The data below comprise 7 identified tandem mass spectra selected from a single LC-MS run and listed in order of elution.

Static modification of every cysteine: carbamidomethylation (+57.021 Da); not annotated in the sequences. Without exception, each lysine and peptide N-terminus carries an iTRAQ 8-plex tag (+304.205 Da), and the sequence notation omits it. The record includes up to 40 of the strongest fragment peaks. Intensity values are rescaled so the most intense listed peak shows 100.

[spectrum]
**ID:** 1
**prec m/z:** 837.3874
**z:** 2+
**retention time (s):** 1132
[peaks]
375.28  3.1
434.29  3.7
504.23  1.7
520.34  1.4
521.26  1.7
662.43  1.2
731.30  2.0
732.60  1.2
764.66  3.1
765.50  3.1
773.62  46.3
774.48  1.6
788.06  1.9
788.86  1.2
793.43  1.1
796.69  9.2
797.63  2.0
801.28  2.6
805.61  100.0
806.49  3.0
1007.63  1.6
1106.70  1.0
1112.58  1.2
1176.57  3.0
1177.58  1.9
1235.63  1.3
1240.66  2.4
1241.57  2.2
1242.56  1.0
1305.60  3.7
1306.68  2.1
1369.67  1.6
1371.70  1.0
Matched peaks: y3 +AER at 375.28, y10 at 1240.66, b1 +E at 434.29, b4 +SM(ox)Q at 796.69, b4 iso1 at 797.63, y10 iso1 at 1241.57
Match: ESM(ox)QM(ox)QVEAER (prob. 90%)
Formula: C59[13C]7H112N19[15N]O26S2
Calculated monoisotopic mass: 1672.7703 Da
Explained intensity: 10%
Protein match: Stomatin-like protein 2, mitochondrial (Stoml2, Q4FZT0)

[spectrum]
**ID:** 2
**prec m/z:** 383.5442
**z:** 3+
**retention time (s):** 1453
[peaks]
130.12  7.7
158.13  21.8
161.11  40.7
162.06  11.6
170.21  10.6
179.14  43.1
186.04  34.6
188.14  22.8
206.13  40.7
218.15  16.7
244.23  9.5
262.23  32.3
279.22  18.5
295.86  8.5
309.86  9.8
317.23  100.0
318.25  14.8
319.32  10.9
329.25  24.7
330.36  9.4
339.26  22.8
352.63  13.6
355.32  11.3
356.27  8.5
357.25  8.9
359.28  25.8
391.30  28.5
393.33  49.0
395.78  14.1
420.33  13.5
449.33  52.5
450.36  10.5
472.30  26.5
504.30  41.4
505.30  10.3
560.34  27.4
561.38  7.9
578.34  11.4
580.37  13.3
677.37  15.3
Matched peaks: y3 +SPR at 359.28, y4 +L at 472.30, b1 +D at 420.33, b3 +QE at 677.37, b4²⁺ +L at 395.78, y1-NH3 at 158.13
Match: DQELSPR (prob. 90%)
Formula: C41[13C]7H81N14[15N]O17
Calculated monoisotopic mass: 1147.6140 Da
Explained intensity: 13%
Protein match: NADH dehydrogenase [ubiquinone] 1 beta subcomplex subunit 6 (Ndufb6, A6IIR1)

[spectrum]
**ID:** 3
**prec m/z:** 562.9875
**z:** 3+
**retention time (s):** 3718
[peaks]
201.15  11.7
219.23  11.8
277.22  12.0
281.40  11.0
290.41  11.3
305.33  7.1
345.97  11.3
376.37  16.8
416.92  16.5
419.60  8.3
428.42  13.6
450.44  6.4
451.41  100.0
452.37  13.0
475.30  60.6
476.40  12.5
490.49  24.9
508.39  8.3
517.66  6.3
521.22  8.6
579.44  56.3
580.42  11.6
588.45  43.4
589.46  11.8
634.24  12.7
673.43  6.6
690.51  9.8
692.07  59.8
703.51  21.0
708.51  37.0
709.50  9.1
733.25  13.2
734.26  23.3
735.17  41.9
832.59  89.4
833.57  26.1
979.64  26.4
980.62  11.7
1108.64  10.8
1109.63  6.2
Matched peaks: y1 +K at 451.41, y2 +Q at 579.44, y2²⁺ at 290.41, y3 +E at 708.51, y4²⁺ +F at 428.42, b1 +A at 376.37, b2 +V at 475.30, b3 +I at 588.45, b4 +D at 703.51, b5 +E at 832.59, b5²⁺ at 416.92, b6 +F at 979.64, b6²⁺ at 490.49, b7 +E at 1108.64, y3-H2O at 690.51, y1 iso1 at 452.37, b2 iso1 at 476.40, y2 iso1 at 580.42, b3 iso1 at 589.46, y3 iso1 at 709.50, b5 iso1 at 833.57, b6 iso1 at 980.62, b7 iso1 at 1109.63
Match: AVIDEFEQK (prob. 99%)
Formula: C62[13C]14H123N17[15N]2O23
Calculated monoisotopic mass: 1685.9450 Da
Explained intensity: 71%
Protein match: Condensin complex subunit 1 (Ncapd2, A6ILS7)

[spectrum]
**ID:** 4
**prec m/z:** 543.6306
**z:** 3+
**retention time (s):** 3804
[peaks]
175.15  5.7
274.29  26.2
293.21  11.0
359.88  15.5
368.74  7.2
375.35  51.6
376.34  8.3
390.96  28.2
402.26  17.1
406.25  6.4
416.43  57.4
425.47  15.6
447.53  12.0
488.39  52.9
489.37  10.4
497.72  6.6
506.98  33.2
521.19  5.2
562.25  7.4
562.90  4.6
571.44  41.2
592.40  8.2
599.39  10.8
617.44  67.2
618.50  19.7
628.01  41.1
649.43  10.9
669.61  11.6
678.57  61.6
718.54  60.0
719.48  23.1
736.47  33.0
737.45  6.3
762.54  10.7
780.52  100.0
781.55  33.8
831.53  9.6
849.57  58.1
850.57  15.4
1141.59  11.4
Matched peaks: y1 +R at 175.15, y2 +V at 274.29, y3 +T at 375.35, y4 +L at 488.39, y5 +E at 617.44, y6 +Y at 780.52, y6²⁺ at 390.96, y7²⁺ +L at 447.53, b1 +T at 406.25, b2 +D at 521.19, b3 +A at 592.40, b4 +G at 649.43, b5 +S at 736.47, b5²⁺ at 368.74, b6 +L at 849.57, b6²⁺ at 425.47, b7²⁺ +Y at 506.98, b8 +E at 1141.59, b8²⁺ at 571.44, b9²⁺ +L at 628.01, b10²⁺ +T at 678.57, y5-H2O at 599.39, y6-H2O at 762.54, b6-H2O at 831.53, b6-H2O²⁺ at 416.43, b7-H2O²⁺ at 497.72, b8-H2O²⁺ at 562.25, b10-H2O²⁺ at 669.61, y3 iso1 at 376.34, y4 iso1 at 489.37, y5 iso1 at 618.50, b5 iso1 at 737.45, y6 iso1 at 781.55, b6 iso1 at 850.57
Match: TDAGSLYELTVR (prob. 99%)
Formula: C64[13C]7H117N18[15N]O24
Calculated monoisotopic mass: 1627.8724 Da
Explained intensity: 87%
Protein match: F-box protein 2 (Fbxo2, A0A8I6A9Y7)

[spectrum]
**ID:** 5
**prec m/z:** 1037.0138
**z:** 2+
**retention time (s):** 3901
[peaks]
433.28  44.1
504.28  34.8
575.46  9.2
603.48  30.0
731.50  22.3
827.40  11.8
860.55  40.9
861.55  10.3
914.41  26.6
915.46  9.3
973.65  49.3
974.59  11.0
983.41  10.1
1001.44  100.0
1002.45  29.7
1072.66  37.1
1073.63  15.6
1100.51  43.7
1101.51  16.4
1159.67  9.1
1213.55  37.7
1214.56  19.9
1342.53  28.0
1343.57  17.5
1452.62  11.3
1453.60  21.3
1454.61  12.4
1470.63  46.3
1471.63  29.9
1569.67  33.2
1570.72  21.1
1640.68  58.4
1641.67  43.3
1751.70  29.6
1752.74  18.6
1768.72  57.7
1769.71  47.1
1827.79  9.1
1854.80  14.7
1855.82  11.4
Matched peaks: y4 at 504.28, y6 +CY at 827.40, y7 +S at 914.41, y8 +S at 1001.44, y9 +V at 1100.51, y10 +L at 1213.55, y11 +E at 1342.53, y12 +Q at 1470.63, y13 +V at 1569.67, y14 +A at 1640.68, b1 +Q at 433.28, b3 +AV at 603.48, b4 +Q at 731.50, b5 +E at 860.55, b6 +L at 973.65, b7 +V at 1072.66, b8 +S at 1159.67, b13 at 1827.79, y8-H2O at 983.41, y12-H2O at 1452.62, y12-NH3 at 1453.60, a3 at 575.46, b5 iso1 at 861.55, y7 iso1 at 915.46, b6 iso1 at 974.59, y8 iso1 at 1002.45, b7 iso1 at 1073.63, y9 iso1 at 1101.51, y10 iso1 at 1214.56, y11 iso1 at 1343.57, y12-NH3 iso1 at 1454.61, y12 iso1 at 1471.63, y13 iso1 at 1570.72, y14 iso1 at 1641.67
Match: QAVQELVSSCYEEAR (prob. 99%)
Formula: C80[13C]7H141N24[15N]O31S
Calculated monoisotopic mass: 2072.0151 Da
Explained intensity: 84%
Protein match: Alpha-N-acetylglucosaminidase (Naglu, D3ZZL3)

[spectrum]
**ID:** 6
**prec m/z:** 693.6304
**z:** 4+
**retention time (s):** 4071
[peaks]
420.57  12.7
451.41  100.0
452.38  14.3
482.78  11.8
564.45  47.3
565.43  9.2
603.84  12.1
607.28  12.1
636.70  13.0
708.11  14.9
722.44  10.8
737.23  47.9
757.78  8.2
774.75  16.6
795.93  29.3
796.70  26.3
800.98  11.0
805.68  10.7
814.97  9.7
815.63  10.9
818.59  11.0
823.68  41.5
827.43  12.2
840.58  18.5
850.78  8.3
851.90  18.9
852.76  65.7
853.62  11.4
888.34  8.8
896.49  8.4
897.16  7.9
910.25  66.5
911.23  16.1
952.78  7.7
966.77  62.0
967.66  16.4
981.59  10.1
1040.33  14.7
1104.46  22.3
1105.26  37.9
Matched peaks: y1 +K at 451.41, y2 +L at 564.45, y4 +M(ox)E at 840.58, b6²⁺ at 636.70, b8²⁺ +DG at 722.44, b9²⁺ +F at 795.93, b10²⁺ +I at 852.76, b11²⁺ +D at 910.25, b12²⁺ +L at 966.77, b13²⁺ +M(ox) at 1040.33, y1 iso1 at 452.38, y2 iso1 at 565.43
Match: QYDAGKDGFIDLM(ox)ELK (prob. 99%)
Formula: C103[13C]21H199N28[15N]3O37S
Calculated monoisotopic mass: 2770.4979 Da
Explained intensity: 50%
Protein match: EF-hand domain-containing protein D2 (Efhd2, Q4FZY0)

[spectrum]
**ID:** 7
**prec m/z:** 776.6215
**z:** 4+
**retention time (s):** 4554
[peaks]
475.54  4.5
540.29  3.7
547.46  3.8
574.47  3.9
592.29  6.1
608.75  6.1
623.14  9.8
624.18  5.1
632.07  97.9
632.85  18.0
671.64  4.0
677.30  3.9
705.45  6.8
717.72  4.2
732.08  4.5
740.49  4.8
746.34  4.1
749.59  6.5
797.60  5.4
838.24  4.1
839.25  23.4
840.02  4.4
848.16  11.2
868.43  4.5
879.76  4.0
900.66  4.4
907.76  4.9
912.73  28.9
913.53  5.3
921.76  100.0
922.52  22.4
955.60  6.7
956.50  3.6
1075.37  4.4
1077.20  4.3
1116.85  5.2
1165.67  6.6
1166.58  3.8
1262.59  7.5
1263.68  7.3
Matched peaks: y5 at 592.29, y7 +YL at 868.43, y8 +S at 955.60, y10 +PI at 1165.67, y11 +P at 1262.59, y11²⁺ at 632.07, b4 at 749.59, b11²⁺ at 797.60, b12²⁺ +T at 848.16, b13²⁺ +F at 921.76, b16²⁺ +PPI at 1075.37, y11-H2O²⁺ at 623.14, b12-H2O²⁺ at 839.25, b13-H2O²⁺ at 912.73, y8 iso1 at 956.50, y10 iso1 at 1166.58, y11 iso1 at 1263.68
Match: DSNQFHATCLDTFPPISYLNDTSR (prob. 90%)
Formula: C128[13C]7H203N36[15N]O45S
Calculated monoisotopic mass: 3102.4660 Da
Explained intensity: 71%
Protein match: Diphosphomevalonate decarboxylase (Mvd, Q62967)

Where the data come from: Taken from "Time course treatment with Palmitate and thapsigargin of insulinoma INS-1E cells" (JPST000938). Taxon: Rattus rattus. Conditions of this sample: material: INS-1E insulinoma cells; strain: INS-1E. Proteolytic enzyme: trypsin. Fragmentation by CID; spectra measured on LTQ Orbitrap Velos. Expect fragment mass errors of up to 0.5 m/z.